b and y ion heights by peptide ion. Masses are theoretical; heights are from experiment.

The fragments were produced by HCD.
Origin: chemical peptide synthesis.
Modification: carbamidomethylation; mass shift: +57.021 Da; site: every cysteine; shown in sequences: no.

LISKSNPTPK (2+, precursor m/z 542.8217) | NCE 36
- 147.113:140 [y1]
- 227.175:170 [b2]
- 244.166:619 [y2]
- 314.207:20 [b3]
- 345.213:20 [y3]
- 386.222:40 [y7²⁺]
- 429.738:220 [y8²⁺]
- 442.266:110 [y4]
- 486.280:110 [y9²⁺]
- 529.334:10 [b5]
- 556.309:60 [y5]
- 643.341:310 [y6]
- 771.436:120 [y7]
- 841.478:120 [b8]
- 858.468:999 [y8]
- 971.552:70 [y9]

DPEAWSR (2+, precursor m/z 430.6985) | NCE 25
- 175.119:70 [y1]
- 213.087:370 [b2]
- 262.151:280 [y2]
- 342.130:390 [b3]
- 373.185:989 [y6²⁺]
- 448.230:689 [y3]
- 519.267:999 [y4]
- 599.246:20 [b5]
- 648.310:939 [y5]
- 745.363:40 [y6]

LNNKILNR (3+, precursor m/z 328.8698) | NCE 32
- 175.119:589 [y1]
- 228.134:60 [b2]
- 289.162:250 [y2]
- 322.216:60 [y5²⁺]
- 379.238:40 [y6²⁺]
- 402.246:999 [y3]
- 470.272:30 [b4]
- 515.330:809 [y4]
- 643.425:220 [y5]
- 757.468:30 [y6]

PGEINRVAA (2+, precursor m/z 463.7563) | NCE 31
- 155.081:160 [b2]
- 161.092:30 [y2]
- 284.124:150 [b3]
- 334.180:150 [b6²⁺]
- 383.714:70 [b7²⁺]
- 397.208:20 [b4]
- 416.262:30 [y4]
- 419.233:60 [b8²⁺]
- 530.305:180 [y5]
- 643.389:240 [y6]
- 667.352:30 [b6]
- 766.421:10 [b7]
- 772.431:230 [y7]
- 829.453:999 [y8]

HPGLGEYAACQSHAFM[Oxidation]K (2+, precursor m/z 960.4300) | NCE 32
- 147.113:40 [y1]
- 235.119:999 [b2]
- 294.148:108 [y2]
- 405.224:54 [b4]
- 441.217:95 [y3]
- 512.254:108 [y4]
- 591.289:27 [b6]
- 636.277:40 [b12²⁺]
- 649.313:67 [y5]
- 704.807:67 [b13²⁺]
- 736.345:67 [y6]
- 740.325:81 [b14²⁺]
- 754.352:27 [b7]
- 813.860:54 [b15²⁺]
- 843.374:54 [y15²⁺]
- 864.403:54 [y7]
- 887.377:81 [b16²⁺]
- 891.901:513 [y16²⁺]
- 896.426:54 [b9]
- 1024.434:40 [y8]
- 1095.471:54 [y9]
- 1166.508:81 [y10]
- 1271.547:54 [b12]
- 1329.571:54 [y11]
- 1515.635:40 [y13]
- 1685.741:162 [y15]
- 1782.794:27 [y16]

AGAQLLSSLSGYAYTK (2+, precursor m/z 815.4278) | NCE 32
- 129.066:130 [b2]
- 147.113:80 [y1]
- 200.103:569 [b3]
- 248.160:230 [y2]
- 328.162:500 [b4]
- 411.224:330 [y3]
- 441.246:440 [b5]
- 482.261:350 [y4]
- 554.330:140 [b6]
- 641.362:30 [b7]
- 645.324:100 [y5]
- 702.346:250 [y6]
- 728.394:20 [b8]
- 789.378:430 [y7]
- 902.462:200 [y8]
- 989.494:360 [y9]
- 1076.526:999 [y10]
- 1189.610:669 [y11]
- 1302.694:270 [y12]

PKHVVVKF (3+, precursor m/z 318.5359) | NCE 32
- 166.086:639 [y1]
- 182.111:80 [b3²⁺]
- 226.155:799 [b2]
- 231.645:80 [b4²⁺]
- 281.179:90 [b5²⁺]
- 294.181:999 [y2]
- 363.214:370 [b3]
- 364.726:60 [y6²⁺]
- 393.250:190 [y3]
- 462.282:390 [b4]
- 492.318:170 [y4]
- 561.351:210 [b5]
- 591.386:60 [y5]
- 660.419:40 [b6]
- 728.445:40 [y6]

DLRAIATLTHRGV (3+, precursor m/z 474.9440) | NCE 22
- 285.161:500 [y5²⁺]
- 341.703:250 [y6²⁺]
- 468.268:500 [y4]
- 569.315:999 [y5]
- 741.425:500 [b7]